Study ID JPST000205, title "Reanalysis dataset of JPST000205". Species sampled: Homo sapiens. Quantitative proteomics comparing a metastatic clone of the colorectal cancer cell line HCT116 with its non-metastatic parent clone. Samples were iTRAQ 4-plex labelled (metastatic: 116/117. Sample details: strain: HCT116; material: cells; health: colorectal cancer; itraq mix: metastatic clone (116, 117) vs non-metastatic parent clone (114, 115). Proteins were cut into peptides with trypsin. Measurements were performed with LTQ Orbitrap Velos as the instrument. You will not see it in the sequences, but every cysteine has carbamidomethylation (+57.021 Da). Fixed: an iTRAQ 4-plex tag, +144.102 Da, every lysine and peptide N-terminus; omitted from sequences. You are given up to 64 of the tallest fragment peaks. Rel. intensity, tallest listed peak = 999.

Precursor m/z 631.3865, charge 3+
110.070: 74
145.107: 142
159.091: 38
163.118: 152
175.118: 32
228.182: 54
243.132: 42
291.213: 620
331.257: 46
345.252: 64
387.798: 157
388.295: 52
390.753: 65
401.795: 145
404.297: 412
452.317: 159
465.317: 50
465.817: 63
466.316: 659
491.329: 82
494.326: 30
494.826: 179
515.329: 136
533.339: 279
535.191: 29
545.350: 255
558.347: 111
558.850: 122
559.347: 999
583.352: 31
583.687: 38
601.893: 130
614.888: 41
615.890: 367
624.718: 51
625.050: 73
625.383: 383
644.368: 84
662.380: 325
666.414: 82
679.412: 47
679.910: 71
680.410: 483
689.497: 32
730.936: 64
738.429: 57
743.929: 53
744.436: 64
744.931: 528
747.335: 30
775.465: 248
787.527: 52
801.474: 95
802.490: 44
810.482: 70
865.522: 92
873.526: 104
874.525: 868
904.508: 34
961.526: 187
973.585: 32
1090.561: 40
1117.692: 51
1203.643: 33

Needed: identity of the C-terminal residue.
It is lysine (K).

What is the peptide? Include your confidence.
KKLEGELEELK
Match probability: 99%

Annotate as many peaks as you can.
559.347 [b6++] | 466.316 [b4++] | 291.213 [y1] | 744.931 [b9++] | 680.410 [b8++] | 404.297 [y2] | 625.383 [precursor-H2O+++] | 615.890 [b7++] | 662.380 [y4] | 533.339 [y3] | 775.465 [y5] | 961.526 [y7] | 494.826 [b5++] | 401.795 [b3++] | 145.107 [intact tag] | 515.329 [y3-H2O] | 801.474 [b10++] | 644.368 [y4-H2O] | 345.252 [b2++] | 738.429 [y10++] | 1117.692 [b6] | 243.132 [internal LE] | 1090.561 [y8] | 904.508 [y6] | 1203.643 [y9] | 689.497 [b2]

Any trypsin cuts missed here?
It contains 2, located after K1 and K2.

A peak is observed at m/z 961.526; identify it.
Assignment for m/z 961.526: y7, i.e. the last 7 residues (GELEELK), charge 1+.